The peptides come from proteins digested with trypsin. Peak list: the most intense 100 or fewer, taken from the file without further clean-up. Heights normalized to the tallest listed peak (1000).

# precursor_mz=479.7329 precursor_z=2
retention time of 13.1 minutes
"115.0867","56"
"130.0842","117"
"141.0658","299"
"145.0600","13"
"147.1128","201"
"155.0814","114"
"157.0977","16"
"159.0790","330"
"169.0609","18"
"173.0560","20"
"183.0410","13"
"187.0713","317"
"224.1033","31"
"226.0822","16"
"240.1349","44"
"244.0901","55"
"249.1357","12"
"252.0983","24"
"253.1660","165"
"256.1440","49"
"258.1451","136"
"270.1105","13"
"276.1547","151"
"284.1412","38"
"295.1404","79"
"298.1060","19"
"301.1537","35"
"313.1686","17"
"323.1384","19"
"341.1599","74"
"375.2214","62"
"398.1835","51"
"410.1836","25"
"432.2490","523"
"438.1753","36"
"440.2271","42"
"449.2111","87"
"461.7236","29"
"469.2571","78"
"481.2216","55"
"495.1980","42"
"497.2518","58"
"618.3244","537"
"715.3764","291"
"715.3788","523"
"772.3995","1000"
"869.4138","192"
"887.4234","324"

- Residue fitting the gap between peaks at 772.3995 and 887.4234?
  Peak-to-peak difference 115.0239; matches aspartate (D), residue mass 115.0269.

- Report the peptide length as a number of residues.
  Length: 9 residues.

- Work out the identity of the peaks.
  y1-NH3	130.0842
int(DG-CO)	145.0600
y1	147.1128
int(GP)	155.0814
int(GV)	157.0977
a2	159.0790
b2-H2O	169.0609
int(DG)	173.0560
b2	187.0713
b3-H2O	226.0822
b3	244.0901
int(PW-CO)	256.1440
y2-H2O	258.1451
int(DGP)	270.1105
y2	276.1547
int(PW)	284.1412
y5-NH3++	301.1537
b4-H2O	323.1384
int(GPW)	341.1599
y3	375.2214
int(GPWG)	398.1835
y4	432.2490
int(PWGV)	440.2271
y5	618.3244
y6	715.3764
y7	772.3995
y8-H2O	869.4138
y8	887.4234

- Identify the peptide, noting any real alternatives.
  * ADGPWGVEK - 99%

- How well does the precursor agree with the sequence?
  That is an error of -4.5 ppm, since the calculated m/z is 479.7351.